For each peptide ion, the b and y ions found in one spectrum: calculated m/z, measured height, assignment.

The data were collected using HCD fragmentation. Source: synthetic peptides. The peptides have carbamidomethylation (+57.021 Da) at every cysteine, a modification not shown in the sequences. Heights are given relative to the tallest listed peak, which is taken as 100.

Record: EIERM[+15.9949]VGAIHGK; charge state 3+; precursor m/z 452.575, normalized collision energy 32
m/z: 147.113 | I: 34 | ion: y1
m/z: 204.134 | I: 30 | ion: y2
m/z: 243.134 | I: 5 | ion: b2
m/z: 263.161 | I: 4 | ion: y5++
m/z: 291.672 | I: 7 | ion: y6++
m/z: 341.193 | I: 64 | ion: y3
m/z: 372.177 | I: 7 | ion: b3
m/z: 387.694 | I: 5 | ion: b6++
m/z: 454.277 | I: 22 | ion: y4
m/z: 492.774 | I: 17 | ion: y9++
m/z: 525.314 | I: 44 | ion: y5
m/z: 528.278 | I: 9 | ion: b4
m/z: 557.295 | I: 56 | ion: y10++
m/z: 582.336 | I: 100 | ion: y6
m/z: 605.306 | I: 4 | ion: b11++
m/z: 613.837 | I: 6 | ion: y11++
m/z: 675.313 | I: 5 | ion: b5
m/z: 681.404 | I: 13 | ion: y7

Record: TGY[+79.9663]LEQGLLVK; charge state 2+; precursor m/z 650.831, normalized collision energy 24
m/z: 147.113 | I: 55 | ion: y1
m/z: 159.076 | I: 28 | ion: b2
m/z: 246.181 | I: 39 | ion: y2
m/z: 359.265 | I: 39 | ion: y3
m/z: 402.106 | I: 100 | ion: b3
m/z: 472.349 | I: 7 | ion: y4
m/z: 515.190 | I: 42 | ion: b4
m/z: 529.371 | I: 56 | ion: y5
m/z: 571.797 | I: 10 | ion: y9++
m/z: 600.307 | I: 32 | ion: y10++
m/z: 644.233 | I: 39 | ion: b5
m/z: 657.429 | I: 66 | ion: y6
m/z: 772.291 | I: 22 | ion: b6
m/z: 786.472 | I: 78 | ion: y7
m/z: 829.313 | I: 8 | ion: b7
m/z: 899.556 | I: 77 | ion: y8
m/z: 942.397 | I: 27 | ion: b8
m/z: 1055.481 | I: 29 | ion: b9
m/z: 1142.586 | I: 40 | ion: y9
m/z: 1154.549 | I: 30 | ion: b10
m/z: 1199.607 | I: 8 | ion: y10

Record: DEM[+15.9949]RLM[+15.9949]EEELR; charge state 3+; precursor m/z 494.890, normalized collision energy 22
m/z: 175.119 | I: 3 | ion: y1
m/z: 245.077 | I: 25 | ion: b2
m/z: 274.610 | I: 4 | ion: b4++
m/z: 288.203 | I: 10 | ion: y2
m/z: 331.152 | I: 5 | ion: b5++
m/z: 392.112 | I: 3 | ion: b3
m/z: 404.670 | I: 16 | ion: b6++
m/z: 411.687 | I: 6 | ion: y6++
m/z: 417.246 | I: 11 | ion: y3
m/z: 468.229 | I: 6 | ion: y7++
m/z: 469.191 | I: 8 | ion: b7++
m/z: 533.713 | I: 4 | ion: b8++
m/z: 546.288 | I: 36 | ion: y4
m/z: 548.213 | I: 5 | ion: b4
m/z: 598.234 | I: 2 | ion: b9++
m/z: 619.797 | I: 100 | ion: y9++
m/z: 661.297 | I: 6 | ion: b5
m/z: 675.331 | I: 26 | ion: y5
m/z: 684.318 | I: 4 | ion: y10++
m/z: 808.333 | I: 2 | ion: b6
m/z: 822.366 | I: 7 | ion: y6
m/z: 935.450 | I: 2 | ion: y7

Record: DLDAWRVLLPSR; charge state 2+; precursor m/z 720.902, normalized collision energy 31
m/z: 175.119 | I: 19 | ion: y1
m/z: 229.118 | I: 4 | ion: b2
m/z: 344.145 | I: 7 | ion: b3
m/z: 359.204 | I: 16 | ion: y3
m/z: 415.182 | I: 5 | ion: b4
m/z: 420.774 | I: 1 | ion: y7++
m/z: 472.288 | I: 8 | ion: y4
m/z: 513.814 | I: 3 | ion: y8++
m/z: 549.333 | I: 100 | ion: y9++
m/z: 585.372 | I: 7 | ion: y5
m/z: 601.262 | I: 1 | ion: b5
m/z: 606.846 | I: 8 | ion: y10++
m/z: 663.388 | I: 90 | ion: y11++
m/z: 684.440 | I: 12 | ion: y6
m/z: 757.363 | I: 4 | ion: b6
m/z: 856.431 | I: 3 | ion: b7
m/z: 969.515 | I: 7 | ion: b8
m/z: 1082.599 | I: 19 | ion: b9
m/z: 1266.684 | I: 9 | ion: b11